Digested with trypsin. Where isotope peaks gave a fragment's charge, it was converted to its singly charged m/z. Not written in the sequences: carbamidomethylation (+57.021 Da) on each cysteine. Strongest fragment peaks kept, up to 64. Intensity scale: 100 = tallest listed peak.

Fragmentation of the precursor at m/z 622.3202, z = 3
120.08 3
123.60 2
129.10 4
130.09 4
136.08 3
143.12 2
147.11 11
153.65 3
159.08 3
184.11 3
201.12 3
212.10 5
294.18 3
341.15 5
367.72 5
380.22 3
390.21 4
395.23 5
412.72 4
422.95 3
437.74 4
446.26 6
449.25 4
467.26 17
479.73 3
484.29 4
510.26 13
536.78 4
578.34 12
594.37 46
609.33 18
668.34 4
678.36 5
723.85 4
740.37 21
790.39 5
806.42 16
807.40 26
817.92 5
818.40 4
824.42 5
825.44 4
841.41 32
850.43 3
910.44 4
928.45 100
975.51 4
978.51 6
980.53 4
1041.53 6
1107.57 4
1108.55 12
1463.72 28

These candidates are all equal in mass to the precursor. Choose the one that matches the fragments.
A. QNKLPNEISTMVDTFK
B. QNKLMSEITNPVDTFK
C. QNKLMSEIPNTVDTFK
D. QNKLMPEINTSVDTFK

A = QNKLPNEISTMVDTFK. The b and y ions that match come to 13 for A, 7 for B, 9 for C and 8 for D.

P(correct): 99%
Identified fragments:
- 120.08: imm. F
- 129.10: y1-H2O+
- 130.09: y1-NH3+
- 147.11: y1+
- 184.11: internal PN-CO
- 201.12: internal IS
- 212.10: internal PN
- 294.18: y2+
- 341.15: internal PNE
- 395.23: y3+
- 412.72: b7++
- 467.26: b4-NH3+
- 484.29: b4+
- 510.26: y4+
- 609.33: y5+
- 678.36: b12++
- 740.37: y6+
- 806.42: b7-H2O+
- 807.40: b7-NH3+
- 824.42: b7+
- 841.41: y7+
- 910.44: y8-H2O+
- 928.45: y8+
- 1041.53: y9+
- 1107.57: b10-H2O+
- 1108.55: b10-NH3+